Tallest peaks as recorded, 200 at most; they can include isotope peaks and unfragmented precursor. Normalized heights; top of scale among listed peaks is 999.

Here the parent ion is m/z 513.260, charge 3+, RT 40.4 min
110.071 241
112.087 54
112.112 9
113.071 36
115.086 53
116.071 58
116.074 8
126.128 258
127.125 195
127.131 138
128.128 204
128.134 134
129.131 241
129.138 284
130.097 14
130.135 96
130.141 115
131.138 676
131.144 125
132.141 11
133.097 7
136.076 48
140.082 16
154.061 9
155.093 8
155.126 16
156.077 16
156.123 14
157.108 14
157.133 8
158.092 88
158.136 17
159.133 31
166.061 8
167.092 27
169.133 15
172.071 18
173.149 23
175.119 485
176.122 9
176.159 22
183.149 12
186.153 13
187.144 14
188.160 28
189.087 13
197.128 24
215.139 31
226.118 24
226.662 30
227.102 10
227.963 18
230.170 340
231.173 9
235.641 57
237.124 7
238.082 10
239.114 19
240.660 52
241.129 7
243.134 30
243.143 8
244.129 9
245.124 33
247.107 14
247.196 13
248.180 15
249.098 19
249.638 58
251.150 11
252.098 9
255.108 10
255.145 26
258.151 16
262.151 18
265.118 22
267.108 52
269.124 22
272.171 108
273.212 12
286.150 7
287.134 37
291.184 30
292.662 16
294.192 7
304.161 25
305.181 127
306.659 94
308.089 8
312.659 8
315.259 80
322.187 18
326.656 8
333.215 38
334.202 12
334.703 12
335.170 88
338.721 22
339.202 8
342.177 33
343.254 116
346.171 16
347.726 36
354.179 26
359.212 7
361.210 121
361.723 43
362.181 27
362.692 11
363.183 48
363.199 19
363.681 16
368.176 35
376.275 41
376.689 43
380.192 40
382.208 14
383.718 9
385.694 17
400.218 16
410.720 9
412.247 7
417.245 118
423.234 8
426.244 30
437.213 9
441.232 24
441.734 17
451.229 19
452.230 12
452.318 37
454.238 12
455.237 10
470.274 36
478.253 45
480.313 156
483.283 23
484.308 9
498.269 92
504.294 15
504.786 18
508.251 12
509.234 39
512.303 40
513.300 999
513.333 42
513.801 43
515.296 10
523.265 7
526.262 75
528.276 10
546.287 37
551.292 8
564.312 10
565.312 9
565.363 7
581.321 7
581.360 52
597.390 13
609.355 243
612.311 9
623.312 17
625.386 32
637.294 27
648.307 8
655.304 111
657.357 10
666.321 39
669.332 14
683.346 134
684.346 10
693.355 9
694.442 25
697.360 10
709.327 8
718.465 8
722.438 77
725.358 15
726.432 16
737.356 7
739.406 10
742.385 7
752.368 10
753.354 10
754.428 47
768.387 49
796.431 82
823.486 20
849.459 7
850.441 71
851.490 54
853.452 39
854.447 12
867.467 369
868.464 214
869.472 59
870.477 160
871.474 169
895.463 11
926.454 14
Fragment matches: 175.119 y1 +R, 262.151 y2 +S, 363.199 y3 +T, 526.262 y4 +Y, 655.304 y5 +E, 768.387 y6 +I, 926.454 y8 +GT, 361.210 b1 +[TMT6plex]-M, 498.269 b2 +H, 249.638 b2^2, 612.311 b3 +N, 306.659 b3^2, 669.332 b4 +G, 335.170 b4^2, 385.694 b5^2 +T, 157.108 y1-H2O, 158.092 y1-NH3, 245.124 y2-NH3, 346.171 y3-NH3, 508.251 y4-H2O, 509.234 y4-NH3, 637.294 y5-H2O, 326.656 b4-NH3^2, 752.368 b5-H2O, 753.354 b5-NH3, 376.689 b5-H2O^2, 333.215 a1, 470.274 a2, 110.071 imm(H), 112.087 imm(R-NH3), 136.076 imm(Y), 230.170 intact tag, 126.128 reporter ion, 127.125 reporter ion, 127.131 reporter ion, 128.128 reporter ion, 128.134 reporter ion, 129.131 reporter ion, 129.138 reporter ion, 130.135 reporter ion, 130.141 reporter ion, 131.138 reporter ion, 131.144 reporter ion, 132.141 reporter ion M+1, 176.122 y1 M+1, 231.173 intact tag M+1
Peptide candidates:
- [TMT6plex]-MHNGTIEYTSR - 99%
Modifications: a TMT 6/10/11-plex tag on the N-terminus | Formula: C62[13C]4H105N18[15N]O21S | Calculated monoisotopic mass: 1536.7558 Da | Bonds covered: 10 of 10 | Taxon: Drosophila melanogaster | Stretches of unproven order: none

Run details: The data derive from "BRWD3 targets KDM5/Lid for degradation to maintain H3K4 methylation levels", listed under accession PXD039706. The sample under study is from Drosophila melanogaster. Sample conditions: material: embryos; time: 18-24 h after egg laying; extract: anti-HA immunoprecipitation; mixed conditions: BRWD3-HA IP and Oregon-R control IP, 3 replicates each. The protease here was trypsin. Fragmentation by HCD; spectra measured on Orbitrap Fusion.